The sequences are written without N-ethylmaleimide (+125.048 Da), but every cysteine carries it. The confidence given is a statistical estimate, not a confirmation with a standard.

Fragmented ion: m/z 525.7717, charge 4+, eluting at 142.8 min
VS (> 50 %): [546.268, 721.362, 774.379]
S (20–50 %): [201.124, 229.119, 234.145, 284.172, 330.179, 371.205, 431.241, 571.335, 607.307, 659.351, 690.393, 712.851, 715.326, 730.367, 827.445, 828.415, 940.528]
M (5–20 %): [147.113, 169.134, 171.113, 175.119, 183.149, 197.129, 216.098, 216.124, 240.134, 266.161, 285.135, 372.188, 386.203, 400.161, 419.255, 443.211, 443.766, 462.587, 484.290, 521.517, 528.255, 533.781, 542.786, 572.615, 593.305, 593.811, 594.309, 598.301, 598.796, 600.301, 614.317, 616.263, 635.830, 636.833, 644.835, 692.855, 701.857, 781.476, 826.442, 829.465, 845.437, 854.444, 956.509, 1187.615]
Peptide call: KENLDDLKQELDIDFHK (high, 99%)
Mods: none | Molecular formula: C92H146N24O32 | Theoretical neutral mass: 2099.0535 Da | Share of listed intensity explained: 60% | Residues the ladder does not order: K1-N3, L4-D5
Labelled peaks:
147.113 → y1
201.124 → int. LD-CO
216.124 → y3^2+
229.119 → int. LD
240.134 → b2-H2O
266.161 → y2-H2O
284.172 → y2
285.135 → int. FH
330.179 → y5^2+
372.188 → b3
386.203 → int. KQE
400.161 → int. DFH
431.241 → y3
462.587 → y11^3+
521.517 → prec-NH3^4+
528.255 → y4-H2O
533.781 → b9-H2O^2+
542.786 → b9^2+
546.268 → y4
598.301 → b10-H2O^2+
598.796 → b10-NH3^2+
600.301 → b5
607.307 → b10^2+
636.833 → y10^2+
659.351 → y5
712.851 → b12-NH3^2+
715.326 → b6
721.362 → b12^2+
774.379 → y6
828.415 → b7
956.509 → b8

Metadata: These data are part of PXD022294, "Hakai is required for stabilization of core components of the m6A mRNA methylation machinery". Sampled organism(s): Drosophila melanogaster. Sample details: strain: S2R+; material: cells; genotype: control knockdown (lacZ dsRNA). Protease: trypsin. Setup: Q Exactive Plus, HCD.